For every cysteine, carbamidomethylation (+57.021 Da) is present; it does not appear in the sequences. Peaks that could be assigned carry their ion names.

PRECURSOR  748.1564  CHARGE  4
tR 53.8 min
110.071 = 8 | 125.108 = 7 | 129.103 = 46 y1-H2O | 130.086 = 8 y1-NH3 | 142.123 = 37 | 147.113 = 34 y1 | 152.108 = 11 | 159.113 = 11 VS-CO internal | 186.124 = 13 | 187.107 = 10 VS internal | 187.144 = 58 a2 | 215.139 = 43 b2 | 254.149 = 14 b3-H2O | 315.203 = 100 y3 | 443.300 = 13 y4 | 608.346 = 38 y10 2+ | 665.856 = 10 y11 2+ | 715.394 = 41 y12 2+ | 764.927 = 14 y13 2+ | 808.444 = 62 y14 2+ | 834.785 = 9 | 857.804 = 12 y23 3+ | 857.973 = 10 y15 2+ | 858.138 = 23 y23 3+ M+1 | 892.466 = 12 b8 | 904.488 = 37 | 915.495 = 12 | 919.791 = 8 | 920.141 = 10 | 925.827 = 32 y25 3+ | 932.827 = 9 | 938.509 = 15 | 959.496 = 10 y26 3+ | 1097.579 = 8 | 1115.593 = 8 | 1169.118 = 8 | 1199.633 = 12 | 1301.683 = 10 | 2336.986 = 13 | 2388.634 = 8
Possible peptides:
* LTGM[Oxidation]AFRVPTANVSVVDLTCRLEKPAK (confident, 99%)
Modifications: oxidation on M4
Calculated mass: 2988.5889 Da
Precursor error: +2.5 ppm
Intensity explained: 71%
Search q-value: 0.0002
Protein: Glyceraldehyde-3-phosphate dehydrogenase (GAPDH, P04406)
Taxon: Homo sapiens
Measured neutral mass: 2988.596 Da
Order not fixed by the main ion series: G3-M4, A5-V8, P9-N12, L18-E23, P25-A26

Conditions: The sample was sourced from Homo sapiens. Sample conditions: run type: fraction series; material: kidney cortex biopsy, pooled; fraction: gel slice 16. The peptides come from proteins digested with trypsin. Data were collected on Q Exactive HF.